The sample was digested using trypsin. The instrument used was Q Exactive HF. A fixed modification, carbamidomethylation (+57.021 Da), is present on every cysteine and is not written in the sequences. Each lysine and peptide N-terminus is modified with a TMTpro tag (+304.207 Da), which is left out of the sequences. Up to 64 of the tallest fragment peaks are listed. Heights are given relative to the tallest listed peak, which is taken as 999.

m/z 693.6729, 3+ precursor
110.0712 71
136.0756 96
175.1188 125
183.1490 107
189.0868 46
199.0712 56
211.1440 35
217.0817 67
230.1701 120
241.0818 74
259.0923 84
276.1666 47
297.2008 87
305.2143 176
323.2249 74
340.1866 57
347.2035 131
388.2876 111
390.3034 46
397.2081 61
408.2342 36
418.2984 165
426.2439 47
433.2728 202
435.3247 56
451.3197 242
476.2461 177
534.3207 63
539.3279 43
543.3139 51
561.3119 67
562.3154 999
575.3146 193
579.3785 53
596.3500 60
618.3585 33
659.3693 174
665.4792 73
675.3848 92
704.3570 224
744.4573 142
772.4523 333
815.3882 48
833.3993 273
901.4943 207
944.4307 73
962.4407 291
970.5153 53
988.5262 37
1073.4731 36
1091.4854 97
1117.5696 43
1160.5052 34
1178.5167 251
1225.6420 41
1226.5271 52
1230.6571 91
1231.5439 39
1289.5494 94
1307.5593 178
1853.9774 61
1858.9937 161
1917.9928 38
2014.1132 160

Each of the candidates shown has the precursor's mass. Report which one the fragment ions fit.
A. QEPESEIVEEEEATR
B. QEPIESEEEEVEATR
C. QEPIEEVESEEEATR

B

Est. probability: 0.99
Labelled peaks: 175.1188: y1; 183.1490: internal-PI-CO; 189.0868: internal-ES-CO; 199.0712: internal-ES-H2O; 211.1440: internal-PI; 217.0817: internal-ES; 241.0818: internal-EE-H2O; 259.0923: internal-EE; 276.1666: y2; 305.2143: whole tag; 340.1866: internal-EPI; 347.2035: y3; 433.2728: b1; 476.2461: y4; 534.3207: a2; 562.3154: b2; 575.3146: y5; 659.3693: b3; 704.3570: y6; 744.4573: a4; 772.4523: b4; 815.3882: y7-H2O; 833.3993: y7; 901.4943: b5; 944.4307: y8-H2O; 962.4407: y8; 970.5153: b6-H2O; 988.5262: b6; 1073.4731: y9-H2O; 1091.4854: y9; 1117.5696: b7; 1160.5052: y10-H2O; 1178.5167: y10; 1289.5494: y11-H2O; 1307.5593: y11